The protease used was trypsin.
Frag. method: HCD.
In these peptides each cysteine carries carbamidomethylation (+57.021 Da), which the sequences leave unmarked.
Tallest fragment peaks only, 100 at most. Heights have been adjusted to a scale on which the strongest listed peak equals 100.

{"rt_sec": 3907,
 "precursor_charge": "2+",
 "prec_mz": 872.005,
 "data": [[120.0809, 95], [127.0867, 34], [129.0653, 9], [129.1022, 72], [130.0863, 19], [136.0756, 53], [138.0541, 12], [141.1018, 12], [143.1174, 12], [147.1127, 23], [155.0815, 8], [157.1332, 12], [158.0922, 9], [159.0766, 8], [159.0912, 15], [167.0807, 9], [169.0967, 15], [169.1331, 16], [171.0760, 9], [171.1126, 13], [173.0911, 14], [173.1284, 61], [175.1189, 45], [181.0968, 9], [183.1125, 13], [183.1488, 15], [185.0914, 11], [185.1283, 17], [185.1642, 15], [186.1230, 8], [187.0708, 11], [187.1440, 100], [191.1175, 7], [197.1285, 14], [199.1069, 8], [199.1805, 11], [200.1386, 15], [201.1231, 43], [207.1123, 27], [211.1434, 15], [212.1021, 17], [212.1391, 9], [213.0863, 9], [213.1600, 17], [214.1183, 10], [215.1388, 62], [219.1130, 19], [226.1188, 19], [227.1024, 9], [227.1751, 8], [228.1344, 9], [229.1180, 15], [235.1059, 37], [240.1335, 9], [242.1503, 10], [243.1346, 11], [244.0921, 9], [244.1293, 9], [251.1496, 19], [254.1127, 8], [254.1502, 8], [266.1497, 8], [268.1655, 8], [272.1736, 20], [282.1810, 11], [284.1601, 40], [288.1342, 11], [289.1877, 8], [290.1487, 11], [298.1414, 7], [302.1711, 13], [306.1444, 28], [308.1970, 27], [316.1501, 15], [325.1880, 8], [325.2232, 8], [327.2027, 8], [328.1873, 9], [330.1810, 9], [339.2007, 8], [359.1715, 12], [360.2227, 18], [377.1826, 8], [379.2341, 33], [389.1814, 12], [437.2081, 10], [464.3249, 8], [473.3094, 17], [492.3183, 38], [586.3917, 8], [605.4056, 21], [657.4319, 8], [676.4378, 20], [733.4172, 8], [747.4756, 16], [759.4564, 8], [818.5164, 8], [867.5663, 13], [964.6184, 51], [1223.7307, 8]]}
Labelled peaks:
147.11,y1
289.19,y3
360.22,y4
473.31,y5
586.39,y6
657.43,y7
867.57,y9
964.62,y10
1223.73,y13
215.14,b2
302.17,b3
129.10,y1-H2O
130.09,y1-NH3
200.14,y2-H2O
201.12,y2-NH3
197.13,b2-H2O
284.16,b3-H2O
187.14,a2
214.12,int AAA
282.18,int PLA
288.13,int SFA-H2O
290.15,int FAA
306.14,int SFA
308.20,int PPL
327.20,int IAAA
377.18,int SFAA
379.23,int PPLA
492.32,int PPLAL
605.41,int PPLALI
120.08,imm F
ID: TLSFAASTPPLALIAAAK, very high, 99%
PTMs: none; Molecular formula: C81H135N19O23; Monoisotopic mass: 1741.9978 Da; Intensity explained: 46%; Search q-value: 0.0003; Observed mass: 1741.995 Da; Residues whose order the peaks leave open: T1-L2, F4-A5, A6-T8, P10-L11